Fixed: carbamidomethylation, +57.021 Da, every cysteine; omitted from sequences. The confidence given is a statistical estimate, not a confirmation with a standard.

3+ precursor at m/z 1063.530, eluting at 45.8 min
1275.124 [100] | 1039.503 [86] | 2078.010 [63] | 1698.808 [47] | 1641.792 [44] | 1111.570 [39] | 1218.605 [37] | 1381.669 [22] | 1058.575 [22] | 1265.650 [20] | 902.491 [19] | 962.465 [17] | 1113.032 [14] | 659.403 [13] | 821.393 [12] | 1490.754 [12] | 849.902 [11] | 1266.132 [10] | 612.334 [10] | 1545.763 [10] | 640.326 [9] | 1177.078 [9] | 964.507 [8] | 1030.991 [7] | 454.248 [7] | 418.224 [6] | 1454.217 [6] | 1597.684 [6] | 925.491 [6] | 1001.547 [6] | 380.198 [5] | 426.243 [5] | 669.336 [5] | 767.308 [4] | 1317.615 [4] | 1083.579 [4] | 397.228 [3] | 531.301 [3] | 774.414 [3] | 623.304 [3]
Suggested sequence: WPLGWPVGAFPGPQGPYYCGVGADKIWGR
Estimated probability: 99%
Matched intensity: 93%; Cleavages seen: 18 of 28; Precursor neutral mass: 3187.568 Da
Annotation: y24 2+ (1275.124) | y19 2+ (1039.503) | y19 (2078.010) | y15 (1698.808) | y14 (1641.792) | b10 (1111.570) | y11 (1218.605) | y12 (1381.669) | y10 (1058.575) | b12 (1265.650) | y8 (902.491) | y17 2+ (962.465) | y20 2+ (1113.032) | y5 (659.403) | y14 2+ (821.393) | b14 (1490.754) | y15 2+ (849.902) | y24-H2O 2+ (1266.132) | a5 (612.334) | b5 (640.326) | y22 2+ (1177.078) | b9 (964.507) | y19-NH3 2+ (1030.991) | b4 (454.248) | y3 (418.224) | y9 (1001.547) | a10 (1083.579) | b3 (397.228) | y4 (531.301) | y6 (774.414)

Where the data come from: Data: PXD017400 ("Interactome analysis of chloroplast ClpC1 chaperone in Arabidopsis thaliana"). The sample was obtained from Arabidopsis thaliana. Sample details: material: rosette leaf, StrepTactin affinity eluate. Proteolysis: trypsin. Instrument = Q Exactive.